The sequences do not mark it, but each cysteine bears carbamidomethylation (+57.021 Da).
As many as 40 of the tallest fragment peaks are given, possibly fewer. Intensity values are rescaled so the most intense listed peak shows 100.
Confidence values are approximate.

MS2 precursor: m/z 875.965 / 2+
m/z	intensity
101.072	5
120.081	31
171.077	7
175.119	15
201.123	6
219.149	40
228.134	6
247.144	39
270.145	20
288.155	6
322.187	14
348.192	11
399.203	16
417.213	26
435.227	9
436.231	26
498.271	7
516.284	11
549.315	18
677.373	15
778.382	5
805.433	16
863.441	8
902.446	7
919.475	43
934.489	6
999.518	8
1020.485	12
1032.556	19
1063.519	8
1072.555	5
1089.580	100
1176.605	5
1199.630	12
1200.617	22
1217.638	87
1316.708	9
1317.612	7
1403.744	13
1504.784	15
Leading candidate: FVTSVQGLNQQLNFR (prob. 0.99)
PTMs: none
Molecular formula: C78H123N23O23
Matched intensity: 86%
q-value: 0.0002
From protein: Protein translation factor SUI1 homolog, putative (Tb11.02.3595, Q385I4)
Protein positions: 38-52
Matched peaks: 101.072 Q immonium; 120.081 F immonium; 175.119 y1; 201.123 int. VT; 219.149 a2; 228.134 int. VQ; 247.144 b2; 270.145 int. VTS-H2O; 288.155 int. VTS; 322.187 y2; 348.192 b3; 417.213 b4-H2O; 435.227 b4; 436.231 y3; 516.284 b5-H2O; 549.315 y4; 677.373 y5; 805.433 y6; 902.446 y7-NH3; 919.475 y7; 1032.556 y8; 1072.555 y9-NH3; 1089.580 y9; 1200.617 y10-NH3; 1217.638 y10; 1316.708 y11; 1403.744 y12; 1504.784 y13

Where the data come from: Sampled organism(s): Trypanosoma brucei. Sample conditions: material: cells; time: bloodstream form. The proteins had been digested by trypsin. Instrument for these spectra: Q Exactive. Fragment m/z values are singly charged equivalents where a charge could be assigned, and as recorded otherwise.